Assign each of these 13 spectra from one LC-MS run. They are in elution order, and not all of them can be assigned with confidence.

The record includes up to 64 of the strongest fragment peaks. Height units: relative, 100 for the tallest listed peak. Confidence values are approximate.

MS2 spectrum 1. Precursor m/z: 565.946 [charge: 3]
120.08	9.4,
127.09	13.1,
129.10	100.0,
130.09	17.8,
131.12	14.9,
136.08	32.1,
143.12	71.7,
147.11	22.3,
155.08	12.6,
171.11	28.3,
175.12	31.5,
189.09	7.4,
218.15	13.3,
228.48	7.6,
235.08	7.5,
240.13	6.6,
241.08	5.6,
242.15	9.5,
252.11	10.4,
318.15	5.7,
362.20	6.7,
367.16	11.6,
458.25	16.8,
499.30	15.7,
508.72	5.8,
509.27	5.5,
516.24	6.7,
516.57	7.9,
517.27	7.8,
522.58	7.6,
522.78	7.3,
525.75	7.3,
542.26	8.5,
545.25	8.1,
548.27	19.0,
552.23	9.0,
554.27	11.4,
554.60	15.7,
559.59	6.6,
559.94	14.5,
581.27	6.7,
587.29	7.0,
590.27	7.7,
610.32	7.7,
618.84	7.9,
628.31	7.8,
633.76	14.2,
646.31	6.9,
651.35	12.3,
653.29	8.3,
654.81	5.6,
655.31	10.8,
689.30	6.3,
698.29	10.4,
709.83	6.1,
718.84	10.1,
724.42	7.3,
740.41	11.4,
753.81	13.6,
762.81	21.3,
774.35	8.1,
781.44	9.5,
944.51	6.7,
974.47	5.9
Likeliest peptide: LQEKEELRELNDR and an aluminium ion in place of three protons (+23.958 Da), position not fixed by the fragments
Confidence: 90%
Observed mass: 1694.816 Da
Assigned peaks: 175.12: y1, 242.15: b2, 367.16: a3, 458.25: y7 2+, 517.27: y4, 522.78: y8 2+, 525.75: b8 2+, 559.94: precursor-H2O 3+, 581.27: b9-H2O 2+, 587.29: y9 2+, 590.27: b9 2+, 628.31: y5-H2O, 646.31: y5, 651.35: y10 2+, 718.84: y11-H2O 2+

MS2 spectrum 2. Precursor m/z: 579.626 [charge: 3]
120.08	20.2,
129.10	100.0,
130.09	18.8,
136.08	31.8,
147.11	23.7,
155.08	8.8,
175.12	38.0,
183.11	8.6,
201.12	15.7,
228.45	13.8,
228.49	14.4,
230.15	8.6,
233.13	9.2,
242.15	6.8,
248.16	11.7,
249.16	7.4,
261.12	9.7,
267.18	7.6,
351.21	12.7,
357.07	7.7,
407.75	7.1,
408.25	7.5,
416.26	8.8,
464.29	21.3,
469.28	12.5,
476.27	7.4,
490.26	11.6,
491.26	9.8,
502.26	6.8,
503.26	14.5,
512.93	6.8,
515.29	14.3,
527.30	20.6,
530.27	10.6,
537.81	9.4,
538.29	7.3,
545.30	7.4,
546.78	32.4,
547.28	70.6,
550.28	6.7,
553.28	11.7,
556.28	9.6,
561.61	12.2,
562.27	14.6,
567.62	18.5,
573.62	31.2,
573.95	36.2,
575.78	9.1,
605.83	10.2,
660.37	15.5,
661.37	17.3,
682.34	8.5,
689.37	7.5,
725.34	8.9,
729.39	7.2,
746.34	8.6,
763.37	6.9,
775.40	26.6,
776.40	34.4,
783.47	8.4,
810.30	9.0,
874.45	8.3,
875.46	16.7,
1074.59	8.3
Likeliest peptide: AERENADIIREQIR with an aluminium ion in place of three protons (+23.958 Da) (unlocalised)
Confidence: 90%
Observed mass: 1735.856 Da
Assigned peaks: 175.12: y1, 351.21: y5 2+, 407.75: y6 2+, 408.25: y6 2+ iso1, 416.26: y3, 464.29: y7 2+, 512.93: y12 3+, 527.30: y4-H2O, 545.30: y4, 573.62: precursor-H2O 3+, 573.95: precursor-NH3 3+, 605.83: y10-NH3 2+, 682.34: y11-NH3 2+, 725.34: b12 2+, 810.30: b7

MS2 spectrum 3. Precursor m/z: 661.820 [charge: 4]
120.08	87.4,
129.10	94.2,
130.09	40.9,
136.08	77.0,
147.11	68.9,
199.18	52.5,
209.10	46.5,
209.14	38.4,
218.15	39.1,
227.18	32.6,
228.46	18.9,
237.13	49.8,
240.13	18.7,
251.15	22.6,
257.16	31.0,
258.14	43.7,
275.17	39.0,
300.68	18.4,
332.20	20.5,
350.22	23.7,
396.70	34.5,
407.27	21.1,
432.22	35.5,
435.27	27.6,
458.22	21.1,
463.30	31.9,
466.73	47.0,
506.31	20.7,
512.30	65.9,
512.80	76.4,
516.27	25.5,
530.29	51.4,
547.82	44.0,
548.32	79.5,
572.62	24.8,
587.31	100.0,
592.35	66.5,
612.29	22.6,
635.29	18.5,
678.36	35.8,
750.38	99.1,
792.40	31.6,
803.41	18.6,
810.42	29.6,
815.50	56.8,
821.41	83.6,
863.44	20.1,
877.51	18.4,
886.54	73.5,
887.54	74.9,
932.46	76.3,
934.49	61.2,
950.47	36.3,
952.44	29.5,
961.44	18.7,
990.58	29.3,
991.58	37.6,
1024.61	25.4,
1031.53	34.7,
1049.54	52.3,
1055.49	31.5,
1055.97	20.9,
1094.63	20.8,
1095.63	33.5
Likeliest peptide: HVLIHTGERPFQCSQCS(-18.01)M(+15.99)GFIQK
Confidence: 20%
Competing matches: HVLIHTGERPFQCS(-18.01)QCSM(+15.99)GFIQK (5%); HVLIHT(-18.01)GERPFQCSQCSM(+15.99)GFIQK (5%)
The site of the modification is ambiguous.
Observed mass: 2643.251 Da
Assigned peaks, taking the likeliest candidate: 120.08: immonium F, 129.10: y1-H2O, 130.09: y1-NH3, 147.11: y1, 209.14: a2, 237.13: b2, 257.16: y2-H2O, 258.14: y2-NH3, 275.17: y2, 300.68: b5 2+, 350.22: b3, 463.30: b4, 592.35: y5, 803.41: b14 2+, 1055.49: b19 2+

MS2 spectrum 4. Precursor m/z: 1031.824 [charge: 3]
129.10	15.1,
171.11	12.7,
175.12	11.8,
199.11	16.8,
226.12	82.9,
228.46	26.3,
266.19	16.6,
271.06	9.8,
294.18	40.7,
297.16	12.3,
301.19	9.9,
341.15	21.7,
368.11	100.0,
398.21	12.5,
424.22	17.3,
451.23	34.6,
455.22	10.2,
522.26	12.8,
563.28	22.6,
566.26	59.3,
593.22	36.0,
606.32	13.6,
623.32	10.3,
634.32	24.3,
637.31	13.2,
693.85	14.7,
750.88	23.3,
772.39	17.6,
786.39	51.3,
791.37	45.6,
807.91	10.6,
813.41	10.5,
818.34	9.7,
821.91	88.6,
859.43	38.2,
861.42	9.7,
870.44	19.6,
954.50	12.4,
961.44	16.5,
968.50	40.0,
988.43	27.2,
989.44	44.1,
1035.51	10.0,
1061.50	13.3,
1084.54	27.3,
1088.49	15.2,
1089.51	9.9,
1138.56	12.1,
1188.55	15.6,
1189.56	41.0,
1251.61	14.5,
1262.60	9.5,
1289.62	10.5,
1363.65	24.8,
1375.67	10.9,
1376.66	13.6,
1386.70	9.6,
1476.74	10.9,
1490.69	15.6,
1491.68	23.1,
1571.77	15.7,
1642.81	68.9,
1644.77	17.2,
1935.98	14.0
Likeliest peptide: TPAQLAGHMQTHLGGAAPPVPGDAPQPQPTC(+47.98)
Confidence: 40%
Observed mass: 3092.450 Da
Assigned peaks: 171.11: a2, 199.11: b2, 226.12: internal PQ, 271.06: y2, 294.18: internal PPV, 297.16: internal PAQ, 341.15: internal PGDA, 368.11: y3, 398.21: b4, 424.22: internal PQPT, 451.23: internal PQPQ, 563.28: internal PPVPGD, 566.26: internal PGDAPQ, 593.22: y5, 637.31: b12 2+, 693.85: b13 2+, 750.88: b15 2+, 786.39: b16 2+, 813.41: b17-NH3 2+, 818.34: y7, 821.91: b17 2+, 861.42: b18-H2O 2+, 870.44: b18 2+, 968.50: b20 2+, 1035.51: b10, 1138.56: b24 2+, 1363.65: b28 2+, 1386.70: b13, 1571.77: b16, 1642.81: b17, 1935.98: b20

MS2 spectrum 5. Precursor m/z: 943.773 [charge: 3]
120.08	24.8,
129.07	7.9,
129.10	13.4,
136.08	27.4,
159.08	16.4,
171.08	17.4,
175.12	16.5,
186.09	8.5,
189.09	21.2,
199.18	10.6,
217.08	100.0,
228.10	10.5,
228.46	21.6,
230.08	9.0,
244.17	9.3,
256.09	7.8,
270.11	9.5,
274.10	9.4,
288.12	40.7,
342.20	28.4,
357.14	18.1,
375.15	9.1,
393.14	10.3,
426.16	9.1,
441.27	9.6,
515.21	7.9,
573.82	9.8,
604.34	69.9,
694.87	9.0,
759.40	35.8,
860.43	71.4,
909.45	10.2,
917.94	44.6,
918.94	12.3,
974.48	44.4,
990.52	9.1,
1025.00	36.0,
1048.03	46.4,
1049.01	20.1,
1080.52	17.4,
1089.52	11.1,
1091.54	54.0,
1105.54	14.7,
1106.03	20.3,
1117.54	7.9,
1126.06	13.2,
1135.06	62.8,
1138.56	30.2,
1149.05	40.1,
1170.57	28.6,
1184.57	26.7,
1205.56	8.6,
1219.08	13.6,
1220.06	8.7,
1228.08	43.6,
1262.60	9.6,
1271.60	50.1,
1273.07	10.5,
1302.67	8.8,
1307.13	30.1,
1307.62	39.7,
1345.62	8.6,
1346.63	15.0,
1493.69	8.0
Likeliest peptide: TDASSAS(+27.99)SFLDSDELERTGIDLGTTGR
Confidence: 55%
Competing matches: TDASSASS(+27.99)FLDSDELERTGIDLGTTGR (25%); TDASS(+27.99)ASSFLDSDELERTGIDLGTTGR (10%)
The site of the modification is ambiguous.
Source protein: RNA-binding protein 39 (RBM39, Q14498)
Observed mass: 2828.297 Da
Assigned peaks, taking the likeliest candidate: 120.08: immonium F, 159.08: internal AS, 175.12: y1, 189.09: a2, 217.08: b2, 256.09: internal DAS-H2O, 270.11: b3-H2O, 274.10: internal DAS, 288.12: b3, 342.20: internal IDL, 357.14: b4-H2O, 375.15: b4, 515.21: b6-H2O, 573.82: y11 2+, 604.34: y6, 694.87: y13 2+, 759.40: y14 2+, 860.43: y16 2+, 917.94: y17 2+, 974.48: y18 2+, 990.52: y10, 1048.03: y19 2+, 1091.54: y20 2+, 1149.05: y21 2+, 1184.57: y22 2+, 1219.08: y23-H2O 2+, 1228.08: y23 2+, 1262.60: y24-H2O 2+, 1271.60: y24 2+

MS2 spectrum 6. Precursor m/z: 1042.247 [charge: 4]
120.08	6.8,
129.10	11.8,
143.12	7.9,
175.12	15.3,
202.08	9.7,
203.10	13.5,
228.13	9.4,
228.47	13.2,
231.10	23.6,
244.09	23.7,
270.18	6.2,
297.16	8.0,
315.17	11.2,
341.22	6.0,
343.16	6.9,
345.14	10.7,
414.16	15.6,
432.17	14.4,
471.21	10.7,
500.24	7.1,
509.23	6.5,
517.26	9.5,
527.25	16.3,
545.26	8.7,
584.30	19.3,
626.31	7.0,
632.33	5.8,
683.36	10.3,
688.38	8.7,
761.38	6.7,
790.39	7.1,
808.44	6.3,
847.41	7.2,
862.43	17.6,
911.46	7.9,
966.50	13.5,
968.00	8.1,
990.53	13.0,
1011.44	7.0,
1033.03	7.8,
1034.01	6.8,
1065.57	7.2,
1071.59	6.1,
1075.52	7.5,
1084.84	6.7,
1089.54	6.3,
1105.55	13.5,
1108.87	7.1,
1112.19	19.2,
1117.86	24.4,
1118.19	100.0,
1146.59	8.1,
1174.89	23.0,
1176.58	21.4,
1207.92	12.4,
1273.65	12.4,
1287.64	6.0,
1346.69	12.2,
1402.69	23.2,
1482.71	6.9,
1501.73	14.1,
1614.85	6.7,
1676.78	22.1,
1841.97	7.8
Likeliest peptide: TENSLVGLP(+15.99)SCVDEVTECN(-17.03)LELKDTMGIADKTENTLER
Confidence: 35%
Observed mass: 4164.959 Da
Assigned peaks: 175.12: y1, 202.08: internal NS, 203.10: a2, 231.10: b2, 244.09: internal EN, 270.18: internal LVG, 297.16: internal NSL-H2O, 315.17: internal NSL, 345.14: b3, 414.16: b4-H2O, 432.17: b4, 517.26: a5, 527.25: b5-H2O, 545.26: b5, 626.31: b6-H2O, 632.33: y5, 761.38: y6, 847.41: y15 2+, 862.43: y7, 911.46: y16 2+, 968.00: y17 2+, 990.53: y8, 1105.55: y9, 1118.19: y30 3+, 1174.89: y32 3+, 1176.58: y10, 1207.92: y33 3+, 1346.69: y12, 1676.78: y30 2+

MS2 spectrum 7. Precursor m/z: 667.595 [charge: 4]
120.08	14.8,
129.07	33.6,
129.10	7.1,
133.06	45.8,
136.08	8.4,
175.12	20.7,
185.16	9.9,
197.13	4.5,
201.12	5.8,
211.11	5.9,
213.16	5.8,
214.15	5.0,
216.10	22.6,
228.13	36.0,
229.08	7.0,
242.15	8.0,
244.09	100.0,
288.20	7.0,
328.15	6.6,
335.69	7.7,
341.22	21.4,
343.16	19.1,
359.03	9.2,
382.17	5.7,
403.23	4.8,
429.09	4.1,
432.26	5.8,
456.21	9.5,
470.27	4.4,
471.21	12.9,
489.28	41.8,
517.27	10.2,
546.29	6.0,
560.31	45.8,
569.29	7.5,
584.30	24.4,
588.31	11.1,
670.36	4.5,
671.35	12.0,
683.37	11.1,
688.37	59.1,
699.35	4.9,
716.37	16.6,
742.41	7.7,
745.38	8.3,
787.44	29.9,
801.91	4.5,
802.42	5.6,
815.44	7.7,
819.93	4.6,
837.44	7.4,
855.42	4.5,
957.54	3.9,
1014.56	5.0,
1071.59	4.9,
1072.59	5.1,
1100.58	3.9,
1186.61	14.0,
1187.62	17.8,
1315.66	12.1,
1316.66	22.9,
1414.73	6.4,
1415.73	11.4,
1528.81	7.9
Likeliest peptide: SNFFHFVLALYDRQGQPVEIER with an M+2 precursor
Confidence: 85%
Observed mass: 2666.351 Da (M+2 peak)
Assigned peaks: 120.08: immonium F, 136.08: immonium Y, 175.12: y1, 546.29: y4, 742.41: y6, 745.38: y12 2+, 801.91: y13 2+, 802.42: y13 2+ iso1, 837.44: y14 2+

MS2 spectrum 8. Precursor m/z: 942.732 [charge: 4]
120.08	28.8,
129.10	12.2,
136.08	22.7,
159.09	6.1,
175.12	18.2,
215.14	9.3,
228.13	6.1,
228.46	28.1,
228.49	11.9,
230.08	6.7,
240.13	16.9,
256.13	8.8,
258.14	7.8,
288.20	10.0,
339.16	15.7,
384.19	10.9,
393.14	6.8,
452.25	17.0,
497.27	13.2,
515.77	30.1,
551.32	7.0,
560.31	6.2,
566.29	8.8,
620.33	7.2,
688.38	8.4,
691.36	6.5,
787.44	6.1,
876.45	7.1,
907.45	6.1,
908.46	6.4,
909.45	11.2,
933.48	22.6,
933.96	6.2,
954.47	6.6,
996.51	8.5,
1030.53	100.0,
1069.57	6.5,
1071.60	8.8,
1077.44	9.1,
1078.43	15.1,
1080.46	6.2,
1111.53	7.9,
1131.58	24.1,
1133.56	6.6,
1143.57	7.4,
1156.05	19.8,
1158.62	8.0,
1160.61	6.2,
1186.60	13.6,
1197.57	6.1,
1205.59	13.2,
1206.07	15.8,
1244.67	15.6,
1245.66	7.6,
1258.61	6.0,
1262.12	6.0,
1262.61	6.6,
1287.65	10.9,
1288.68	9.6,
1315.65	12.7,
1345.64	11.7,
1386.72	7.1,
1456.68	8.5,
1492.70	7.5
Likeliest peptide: GSLFEDSDLLHAGNPKENDVTAVLLTPGSQELMIR with an M+1 precursor
Confidence: 90%
Source protein: Zinc finger protein 892 (ZNF892, A0A087WUV0)
Observed mass: 3766.899 Da (M+1 peak)
Assigned peaks: 120.08: immonium F, 175.12: y1, 215.14: internal LT, 230.08: internal ND, 240.13: b3-H2O, 256.13: internal TPG, 258.14: b3, 288.20: y2, 515.77: y9 2+, 566.29: y10 2+, 876.45: y7, 933.48: y8, 1030.53: y9, 1111.53: b21-H2O 2+, 1131.58: y10, 1156.05: b22 2+, 1205.59: b23 2+, 1244.67: y11, 1262.12: b24 2+, 1456.68: b14

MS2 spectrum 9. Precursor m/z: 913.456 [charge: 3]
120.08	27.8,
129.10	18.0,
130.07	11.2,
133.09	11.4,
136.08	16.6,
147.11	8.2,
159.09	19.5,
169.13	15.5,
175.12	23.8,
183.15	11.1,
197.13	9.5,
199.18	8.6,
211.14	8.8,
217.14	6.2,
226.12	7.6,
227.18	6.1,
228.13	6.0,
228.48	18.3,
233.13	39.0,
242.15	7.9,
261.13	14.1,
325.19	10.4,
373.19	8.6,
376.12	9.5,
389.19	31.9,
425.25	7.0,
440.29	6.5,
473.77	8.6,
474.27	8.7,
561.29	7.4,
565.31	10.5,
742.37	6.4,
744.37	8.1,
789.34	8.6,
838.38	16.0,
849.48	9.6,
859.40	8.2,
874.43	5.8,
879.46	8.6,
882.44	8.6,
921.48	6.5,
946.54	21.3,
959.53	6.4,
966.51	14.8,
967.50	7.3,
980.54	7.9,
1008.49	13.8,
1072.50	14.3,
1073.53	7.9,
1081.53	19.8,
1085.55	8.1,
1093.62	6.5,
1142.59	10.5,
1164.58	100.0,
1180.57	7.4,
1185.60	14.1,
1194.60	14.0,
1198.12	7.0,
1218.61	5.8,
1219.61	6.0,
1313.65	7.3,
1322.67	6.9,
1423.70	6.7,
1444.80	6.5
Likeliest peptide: MEDVALTLTPGWTQLDSSQVNLYR with an M+1 precursor
Confidence: 90%
Source protein: Zinc finger protein with KRAB and SCAN domains 4 (ZKSCAN4, Q969J2)
Observed mass: 2737.346 Da (M+1 peak)
Assigned peaks: 136.08: immonium Y, 159.09: immonium W, 175.12: y1, 376.12: b3, 565.31: y4, 879.46: y7, 882.44: y15 2+, 966.51: y8, 1081.53: y9, 1194.60: y10, 1322.67: y11, 1423.70: y12

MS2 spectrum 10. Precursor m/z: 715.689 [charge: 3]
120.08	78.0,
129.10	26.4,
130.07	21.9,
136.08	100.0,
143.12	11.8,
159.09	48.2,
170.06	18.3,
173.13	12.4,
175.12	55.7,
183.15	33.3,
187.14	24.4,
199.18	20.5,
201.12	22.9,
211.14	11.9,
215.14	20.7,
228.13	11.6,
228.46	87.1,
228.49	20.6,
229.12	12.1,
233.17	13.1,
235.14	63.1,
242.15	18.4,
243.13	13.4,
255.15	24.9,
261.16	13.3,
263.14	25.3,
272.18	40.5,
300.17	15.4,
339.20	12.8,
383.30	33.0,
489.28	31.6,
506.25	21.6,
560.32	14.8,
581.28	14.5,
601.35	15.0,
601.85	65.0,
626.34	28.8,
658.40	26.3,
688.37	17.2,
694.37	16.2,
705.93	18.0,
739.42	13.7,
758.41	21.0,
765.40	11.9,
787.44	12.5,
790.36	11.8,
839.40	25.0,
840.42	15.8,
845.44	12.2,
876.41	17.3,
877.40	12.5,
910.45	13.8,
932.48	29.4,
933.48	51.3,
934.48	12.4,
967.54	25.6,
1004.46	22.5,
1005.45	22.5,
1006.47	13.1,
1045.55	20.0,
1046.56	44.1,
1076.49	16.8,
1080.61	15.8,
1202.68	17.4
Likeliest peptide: ISPDAFFQINTAGAEMLYR with an M+1 precursor
Confidence: 60%
Observed mass: 2144.045 Da (M+1 peak)
Assigned peaks: 120.08: immonium F, 136.08: immonium Y, 173.13: a2, 175.12: y1, 201.12: b2, 506.25: y9 2+, 910.45: y8

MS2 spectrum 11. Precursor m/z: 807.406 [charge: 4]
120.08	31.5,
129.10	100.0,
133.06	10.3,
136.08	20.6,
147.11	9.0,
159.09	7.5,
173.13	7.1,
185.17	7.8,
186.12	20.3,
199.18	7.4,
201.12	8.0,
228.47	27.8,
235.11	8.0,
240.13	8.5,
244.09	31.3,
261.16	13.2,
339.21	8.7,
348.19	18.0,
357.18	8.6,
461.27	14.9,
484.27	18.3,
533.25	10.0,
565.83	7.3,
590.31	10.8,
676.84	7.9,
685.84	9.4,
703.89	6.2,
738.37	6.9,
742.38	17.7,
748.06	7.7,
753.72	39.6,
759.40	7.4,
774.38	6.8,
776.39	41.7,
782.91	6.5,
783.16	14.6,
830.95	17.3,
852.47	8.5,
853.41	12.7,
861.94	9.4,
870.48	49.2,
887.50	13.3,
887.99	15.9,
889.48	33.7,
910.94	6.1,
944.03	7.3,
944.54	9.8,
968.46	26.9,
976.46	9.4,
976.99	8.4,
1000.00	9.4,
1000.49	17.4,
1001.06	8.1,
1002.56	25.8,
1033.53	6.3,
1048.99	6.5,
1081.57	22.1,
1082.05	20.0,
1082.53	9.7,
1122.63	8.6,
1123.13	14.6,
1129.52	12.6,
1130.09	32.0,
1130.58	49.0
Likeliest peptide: RLS(+79.97)SASTGKPPLSVEDDFEKLIWEISGGK
Confidence: 40%
Competing matches: RLSSAS(+79.97)TGKPPLSVEDDFEKLIWEISGGK (25%); RLSS(+79.97)ASTGKPPLSVEDDFEKLIWEISGGK (20%); RLSSAST(+79.97)GKPPLSVEDDFEKLIWEISGGK (10%)
The site of the modification is ambiguous.
Source protein: Zinc finger CCCH domain-containing protein 11A (ZC3H11A, O75152)
Observed mass: 3225.595 Da
Assigned peaks, taking the likeliest candidate: 120.08: immonium F, 129.10: y1-H2O, 147.11: y1, 159.09: immonium W, 173.13: internal LS-CO, 186.12: y2-H2O, 201.12: internal LS, 261.16: y3, 339.21: b3-H3PO4, 348.19: y4, 461.27: y5, 484.27: b10-H3PO4 2+, 533.25: b10 2+, 565.83: y10 2+, 590.31: y6, 703.89: y12 2+, 742.38: b8-H3PO4, 753.72: y20 3+, 776.39: y7, 782.91: precursor-H3PO4 4+, 783.16: precursor-H3PO4 4+ iso1, 853.41: b16 2+, 861.94: b17-H3PO4 2+, 870.48: b9-H3PO4, 889.48: y8, 910.94: b17 2+, 968.46: b9, 1000.00: b19-H3PO4 2+, 1000.49: b19-H3PO4 2+ iso1, 1002.56: y9, 1048.99: b19 2+, 1081.57: y19 2+, 1130.09: y20 2+, 1130.58: y20 2+ iso1

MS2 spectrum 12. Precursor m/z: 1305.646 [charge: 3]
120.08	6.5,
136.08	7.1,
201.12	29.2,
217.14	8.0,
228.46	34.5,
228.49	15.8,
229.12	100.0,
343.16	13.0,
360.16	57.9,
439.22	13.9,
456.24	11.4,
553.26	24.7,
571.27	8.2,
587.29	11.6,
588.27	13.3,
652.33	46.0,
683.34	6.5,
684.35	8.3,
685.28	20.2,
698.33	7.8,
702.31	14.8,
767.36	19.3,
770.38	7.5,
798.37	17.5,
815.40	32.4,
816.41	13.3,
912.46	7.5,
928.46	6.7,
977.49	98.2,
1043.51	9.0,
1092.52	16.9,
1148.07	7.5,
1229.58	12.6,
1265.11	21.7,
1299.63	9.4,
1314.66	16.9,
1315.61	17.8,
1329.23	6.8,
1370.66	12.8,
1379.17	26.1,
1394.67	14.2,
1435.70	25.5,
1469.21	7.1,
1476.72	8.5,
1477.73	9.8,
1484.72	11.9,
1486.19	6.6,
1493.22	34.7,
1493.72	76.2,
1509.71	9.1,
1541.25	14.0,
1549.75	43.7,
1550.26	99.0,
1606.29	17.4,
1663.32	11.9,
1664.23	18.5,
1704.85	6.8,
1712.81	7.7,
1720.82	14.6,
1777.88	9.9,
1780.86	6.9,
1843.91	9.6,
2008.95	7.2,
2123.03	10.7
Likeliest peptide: VEMLDNLLDIEVAYSLLRGGSDDSSKDPIDVNYEK with an M+2 precursor
Confidence: 99%
Source protein: Poly [ADP-ribose] polymerase 1 (PARP1, P09874)
Observed mass: 3913.916 Da (M+2 peak)
Assigned peaks: 136.08: immonium Y, 201.12: a2, 229.12: b2, 343.16: internal LDN, 360.16: b3, 439.22: y3, 456.24: internal LDNL, 553.26: y4, 588.27: b5, 652.33: y5, 685.28: b6-NH3, 702.31: b6, 767.36: y6, 798.37: b7-NH3, 815.40: b7, 928.46: b8, 977.49: y8, 1043.51: b9, 1092.52: y9, 1148.07: y21 2+, 1229.58: y22 2+, 1265.11: y23 2+, 1314.66: y24 2+, 1370.66: y25-NH3 2+, 1379.17: y25 2+, 1394.67: y12, 1435.70: y26 2+, 1484.72: y27-NH3 2+, 1493.22: y27 2+, 1493.72: y27 2+ iso1, 1509.71: y13, 1541.25: y28-NH3 2+, 1549.75: y28 2+, 1550.26: y28 2+ iso1, 1606.29: y29 2+, 1663.32: y30 2+, 1720.82: y31 2+

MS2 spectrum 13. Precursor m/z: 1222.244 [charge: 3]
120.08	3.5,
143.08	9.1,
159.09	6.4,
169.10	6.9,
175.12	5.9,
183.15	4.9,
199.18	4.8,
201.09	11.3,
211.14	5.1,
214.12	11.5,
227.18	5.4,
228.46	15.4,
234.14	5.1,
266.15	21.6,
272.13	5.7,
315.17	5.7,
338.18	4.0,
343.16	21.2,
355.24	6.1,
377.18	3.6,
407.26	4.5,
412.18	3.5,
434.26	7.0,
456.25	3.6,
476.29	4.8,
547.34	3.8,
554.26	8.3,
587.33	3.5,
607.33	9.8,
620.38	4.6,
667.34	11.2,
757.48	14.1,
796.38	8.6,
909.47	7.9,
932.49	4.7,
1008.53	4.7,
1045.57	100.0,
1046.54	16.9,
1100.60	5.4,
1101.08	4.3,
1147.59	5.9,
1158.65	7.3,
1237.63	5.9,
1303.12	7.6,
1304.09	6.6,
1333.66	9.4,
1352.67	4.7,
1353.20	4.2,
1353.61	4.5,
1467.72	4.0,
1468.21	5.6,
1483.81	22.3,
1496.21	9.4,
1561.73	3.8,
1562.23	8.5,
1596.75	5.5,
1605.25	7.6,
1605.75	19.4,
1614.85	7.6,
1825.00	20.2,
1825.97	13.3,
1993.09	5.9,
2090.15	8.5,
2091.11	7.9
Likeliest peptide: unassigned
Observed mass: 3663.710 Da

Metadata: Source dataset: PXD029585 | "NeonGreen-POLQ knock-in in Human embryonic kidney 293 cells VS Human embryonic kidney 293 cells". Organism(s): Homo sapiens. Digestion enzyme: trypsin. Instrument = Orbitrap Exploris 480; fragmentation = HCD.